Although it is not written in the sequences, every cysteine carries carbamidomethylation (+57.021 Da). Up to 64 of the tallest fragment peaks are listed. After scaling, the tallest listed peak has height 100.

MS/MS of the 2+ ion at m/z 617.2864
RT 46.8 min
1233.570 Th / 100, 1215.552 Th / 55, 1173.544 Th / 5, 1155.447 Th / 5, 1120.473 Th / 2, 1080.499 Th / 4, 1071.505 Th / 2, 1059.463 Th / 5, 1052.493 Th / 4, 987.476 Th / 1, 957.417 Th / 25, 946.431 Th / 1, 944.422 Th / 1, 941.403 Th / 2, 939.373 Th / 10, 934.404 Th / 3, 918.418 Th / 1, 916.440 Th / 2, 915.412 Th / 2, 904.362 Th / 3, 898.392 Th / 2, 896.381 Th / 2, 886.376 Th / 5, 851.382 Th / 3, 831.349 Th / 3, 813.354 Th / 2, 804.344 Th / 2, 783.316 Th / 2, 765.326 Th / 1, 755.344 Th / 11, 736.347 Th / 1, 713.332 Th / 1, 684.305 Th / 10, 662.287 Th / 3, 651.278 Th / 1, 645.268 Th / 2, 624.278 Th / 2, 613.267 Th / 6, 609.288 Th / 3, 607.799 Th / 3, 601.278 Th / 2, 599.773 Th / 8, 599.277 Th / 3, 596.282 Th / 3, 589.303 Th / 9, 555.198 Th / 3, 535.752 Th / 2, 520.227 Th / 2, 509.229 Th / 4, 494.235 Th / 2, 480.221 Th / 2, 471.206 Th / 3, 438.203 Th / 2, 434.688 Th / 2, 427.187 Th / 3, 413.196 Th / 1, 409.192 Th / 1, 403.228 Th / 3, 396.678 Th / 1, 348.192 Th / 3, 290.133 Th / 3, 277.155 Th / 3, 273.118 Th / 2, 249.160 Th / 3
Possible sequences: unknown

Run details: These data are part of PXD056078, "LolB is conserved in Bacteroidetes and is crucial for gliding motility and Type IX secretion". The sample was obtained from Flavobacterium johnsoniae. Digestion protease: trypsin. Spectra were acquired on timsTOF Pro.